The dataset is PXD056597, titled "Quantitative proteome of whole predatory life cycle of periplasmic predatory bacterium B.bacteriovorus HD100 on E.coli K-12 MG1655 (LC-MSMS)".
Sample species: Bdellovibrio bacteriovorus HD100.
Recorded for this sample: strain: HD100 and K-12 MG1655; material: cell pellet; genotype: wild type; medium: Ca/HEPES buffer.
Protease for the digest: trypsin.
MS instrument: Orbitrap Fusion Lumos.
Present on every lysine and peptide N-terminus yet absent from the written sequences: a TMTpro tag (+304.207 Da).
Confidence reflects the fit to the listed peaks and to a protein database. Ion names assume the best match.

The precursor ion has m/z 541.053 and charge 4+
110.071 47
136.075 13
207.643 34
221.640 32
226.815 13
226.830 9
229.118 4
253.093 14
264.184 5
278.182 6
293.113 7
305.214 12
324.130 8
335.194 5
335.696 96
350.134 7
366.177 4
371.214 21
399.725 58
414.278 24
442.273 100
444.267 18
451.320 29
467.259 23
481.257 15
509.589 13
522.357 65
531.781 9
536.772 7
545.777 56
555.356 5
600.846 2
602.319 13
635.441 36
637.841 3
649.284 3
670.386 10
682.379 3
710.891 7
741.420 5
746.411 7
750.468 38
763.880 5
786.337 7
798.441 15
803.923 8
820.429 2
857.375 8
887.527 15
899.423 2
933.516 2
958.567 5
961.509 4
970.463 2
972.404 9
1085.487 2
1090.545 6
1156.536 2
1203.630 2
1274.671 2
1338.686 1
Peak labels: immonium H at 110.071, immonium Y at 136.075, b1^2 at 221.640, int(LD) at 229.118, int(HD) at 253.093, b2^2 at 278.182, int(YE) at 293.113, intact tag at 305.214, int(AHD) at 324.130, b3^2 at 335.696, int(GYE) at 350.134, int(HDI) at 366.177, b4^2 at 371.214, b5^2 at 399.725, a1 at 414.278, b1 at 442.273, y5^2 at 444.267, y1 at 451.320, b6^2 at 481.257, b11^3 at 509.589, y2 at 522.357, b7-H2O^2 at 536.772, b7^2 at 545.777, b2 at 555.356, y8^2 at 600.846, b8^2 at 602.319, y3 at 635.441, b9^2 at 637.841, b3 at 670.386, y9^2 at 682.379, y10^2 at 710.891, b4 at 741.420, y11^2 at 746.411, y4 at 750.468, b11^2 at 763.880, b5 at 798.441, y12^2 at 803.923, b12^2 at 820.429, y5 at 887.527, a6 at 933.516, y6 at 958.567, b6 at 961.509, b7 at 1090.545, b8 at 1203.630, b9 at 1274.671
What it could be:
1) HLDAGYELAHDIAK, probability 0.99
Intensity explained: 86%; Source protein: Urocanate hydratase (hutU, Q6MJM2); Observed mass: 2160.183 Da; Stretches of unproven order: none